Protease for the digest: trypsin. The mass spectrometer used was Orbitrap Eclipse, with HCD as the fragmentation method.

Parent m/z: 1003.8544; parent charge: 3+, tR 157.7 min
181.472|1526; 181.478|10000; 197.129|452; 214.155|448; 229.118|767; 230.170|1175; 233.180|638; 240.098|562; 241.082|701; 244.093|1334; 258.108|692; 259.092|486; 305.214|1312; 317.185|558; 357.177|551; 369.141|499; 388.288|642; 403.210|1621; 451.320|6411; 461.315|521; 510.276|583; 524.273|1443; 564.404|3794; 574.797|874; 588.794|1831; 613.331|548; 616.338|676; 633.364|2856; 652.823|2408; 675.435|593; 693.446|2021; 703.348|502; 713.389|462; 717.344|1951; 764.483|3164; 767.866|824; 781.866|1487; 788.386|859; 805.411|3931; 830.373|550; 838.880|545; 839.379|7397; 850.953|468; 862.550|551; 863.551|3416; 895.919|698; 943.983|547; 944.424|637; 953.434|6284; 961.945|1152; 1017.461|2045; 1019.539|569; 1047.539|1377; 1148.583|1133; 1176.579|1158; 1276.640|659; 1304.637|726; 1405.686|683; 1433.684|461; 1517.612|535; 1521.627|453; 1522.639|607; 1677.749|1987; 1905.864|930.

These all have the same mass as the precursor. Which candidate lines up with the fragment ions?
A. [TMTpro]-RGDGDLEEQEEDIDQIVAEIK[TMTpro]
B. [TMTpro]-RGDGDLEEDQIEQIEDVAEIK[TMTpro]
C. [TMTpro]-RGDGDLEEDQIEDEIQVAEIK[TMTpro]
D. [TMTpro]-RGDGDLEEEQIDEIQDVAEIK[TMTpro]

The answer is A. Matched b and y ions stand at 25 for A, 14 for B, 16 for C and 17 for D.

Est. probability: 99%
Peak labels: y1 451.320; y2 564.404; y3 693.446; y4 764.483; y5 863.551; b1 461.315; b3 633.364; b3^2 317.185; b5 805.411; b5^2 403.210; b7 1047.539; b7^2 524.273; b8 1176.579; b8^2 588.794; b9 1304.637; b9^2 652.823; b10 1433.684; b10^2 717.344; b11^2 781.866; b12 1677.749; b12^2 839.379; b13^2 895.919; b14 1905.864; b14^2 953.434; b15^2 1017.461; y3-H2O 675.435; b3-NH3 616.338; b5-NH3 788.386; b12-H2O^2 830.373; b14-H2O^2 944.424; a7 1019.539; a8 1148.583; a9 1276.640; a10 1405.686; int DL 229.118; int EQ-H2O 240.098; int EE-H2O 241.082; int DQ 244.093; int EQ 258.108; int EE 259.092; int IDQ 357.177; cleaved tag 305.214